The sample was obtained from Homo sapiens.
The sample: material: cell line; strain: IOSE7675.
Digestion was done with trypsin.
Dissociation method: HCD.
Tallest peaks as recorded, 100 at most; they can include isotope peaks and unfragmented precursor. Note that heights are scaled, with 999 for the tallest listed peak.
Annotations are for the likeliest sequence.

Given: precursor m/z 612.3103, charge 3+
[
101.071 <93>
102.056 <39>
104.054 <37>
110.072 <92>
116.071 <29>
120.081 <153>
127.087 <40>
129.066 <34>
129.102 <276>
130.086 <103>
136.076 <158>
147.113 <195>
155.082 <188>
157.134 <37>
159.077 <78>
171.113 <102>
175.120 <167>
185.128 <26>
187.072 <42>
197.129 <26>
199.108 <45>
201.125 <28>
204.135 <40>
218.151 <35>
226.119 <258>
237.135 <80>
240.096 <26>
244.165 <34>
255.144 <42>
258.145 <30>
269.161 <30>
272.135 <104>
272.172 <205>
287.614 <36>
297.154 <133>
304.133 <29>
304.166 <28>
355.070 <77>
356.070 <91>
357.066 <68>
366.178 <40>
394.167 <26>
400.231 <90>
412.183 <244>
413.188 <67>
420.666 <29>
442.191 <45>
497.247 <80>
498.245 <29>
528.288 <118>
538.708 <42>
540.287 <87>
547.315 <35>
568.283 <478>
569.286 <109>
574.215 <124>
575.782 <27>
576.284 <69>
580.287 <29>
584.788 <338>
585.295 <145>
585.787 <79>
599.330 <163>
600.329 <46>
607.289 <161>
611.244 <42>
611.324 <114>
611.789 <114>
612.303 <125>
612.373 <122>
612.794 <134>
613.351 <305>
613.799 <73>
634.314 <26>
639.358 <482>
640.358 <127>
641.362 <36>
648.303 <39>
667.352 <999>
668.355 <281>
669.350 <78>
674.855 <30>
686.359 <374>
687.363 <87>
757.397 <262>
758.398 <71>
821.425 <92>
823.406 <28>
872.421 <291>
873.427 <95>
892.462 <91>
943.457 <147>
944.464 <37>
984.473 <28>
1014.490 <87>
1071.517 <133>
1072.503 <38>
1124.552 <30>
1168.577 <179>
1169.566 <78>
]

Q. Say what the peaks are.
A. 175.120 -> y(1) +R, 272.172 -> y(2) +P, 400.231 -> y(3) +Q, 528.288 -> y(4) +Q, 599.330 -> y(5) +A, 686.359 -> y(6) +S, 757.397 -> y(7) +A, 872.421 -> y(8) +N[Deamidated], 943.457 -> y(9) +A, 1014.490 -> y(10) +A, 1071.517 -> y(11) +G, 1168.577 -> y(12) +P, 584.788 -> y(12)^2+, 272.135 -> b(2) +RD, 497.247 -> b(5) +PGA, 568.283 -> b(6) +A, 667.352 -> b(7) +V, 821.425 -> b(9) +PG, 892.462 -> b(10) +A, 255.144 -> y(2)-NH3, 575.782 -> y(12)-H2O^2+, 540.287 -> a(6), 639.358 -> a(7), 127.087 -> int. PG-CO, 129.066 -> int. GA, 155.082 -> int. PG, 159.077 -> int. AS, 171.113 -> int. AV, 187.072 -> int. AN[Deamidated], 197.129 -> int. VP, 226.119 -> int. QP, 297.154 -> int. PGAA, 412.183 -> int. PGAAN[Deamidated], 101.071 -> imm. Q, 413.188 -> int. PGAAN[Deamidated] isotope, 498.245 -> b(5) isotope, 569.286 -> b(6) isotope, 600.329 -> y(5) isotope, 640.358 -> a(7) isotope, 641.362 -> a(7) 2nd isotope, 668.355 -> b(7) isotope, 687.363 -> y(6) isotope, 758.398 -> y(7) isotope, 873.427 -> y(8) isotope, 944.464 -> y(9) isotope

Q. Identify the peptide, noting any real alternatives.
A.
  RDPGAAVPGAAN[Deamidated]ASAQQPR: almost certain

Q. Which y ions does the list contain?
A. y1, y2, y3, y4, y5, y6, y7, y8, y9, y10, y11 and y12.

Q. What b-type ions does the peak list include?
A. b2, b5, b6, b7, b9 and b10.

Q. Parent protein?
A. Protein-lysine 6-oxidase (LOX, P28300), residues 70 to 88.